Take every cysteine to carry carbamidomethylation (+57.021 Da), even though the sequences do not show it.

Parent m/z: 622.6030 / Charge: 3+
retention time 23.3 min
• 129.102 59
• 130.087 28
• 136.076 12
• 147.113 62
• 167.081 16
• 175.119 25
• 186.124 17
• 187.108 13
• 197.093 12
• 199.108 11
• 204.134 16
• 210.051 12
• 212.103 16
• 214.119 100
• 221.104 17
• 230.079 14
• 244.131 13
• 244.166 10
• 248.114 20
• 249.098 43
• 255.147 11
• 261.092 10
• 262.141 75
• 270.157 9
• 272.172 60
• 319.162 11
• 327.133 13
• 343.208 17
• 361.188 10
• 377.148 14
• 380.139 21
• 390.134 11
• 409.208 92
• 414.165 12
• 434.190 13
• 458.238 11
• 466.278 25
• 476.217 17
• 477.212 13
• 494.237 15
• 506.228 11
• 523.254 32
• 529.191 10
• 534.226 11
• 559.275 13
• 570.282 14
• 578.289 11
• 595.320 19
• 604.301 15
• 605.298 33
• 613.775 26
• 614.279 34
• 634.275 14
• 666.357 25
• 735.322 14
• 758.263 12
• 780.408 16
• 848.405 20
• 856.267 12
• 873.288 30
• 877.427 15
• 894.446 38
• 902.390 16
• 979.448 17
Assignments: 147.113 -> y1+; 466.278 -> y3+; 595.320 -> y4+; 666.357 -> y5+; 780.408 -> y6+; 894.446 -> y7+; 212.103 -> b2+; 327.133 -> b3+; 414.165 -> b4+; 529.191 -> b5+; 758.263 -> b7+; 873.288 -> b8+; 129.102 -> y1-H2O+; 130.087 -> y1-NH3+; 578.289 -> y4-NH3+; 877.427 -> y7-NH3+; 856.267 -> b8-NH3+; 136.076 -> immonium Y
Call: PNDSDNDDVNNAEYRK
Match confidence: confident, 99%
Monoisotopic mass: 1864.7824 Da
Explained intensity: 29%
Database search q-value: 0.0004
Protein's organism: Caenorhabditis elegans
Measured neutral mass: 1864.787 Da

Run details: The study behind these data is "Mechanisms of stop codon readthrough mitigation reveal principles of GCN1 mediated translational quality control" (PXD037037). Species in the dataset: Caenorhabditis elegans and Homo sapiens. Protein cleavage by trypsin. Fragmentation by HCD; spectra measured on Q Exactive HF.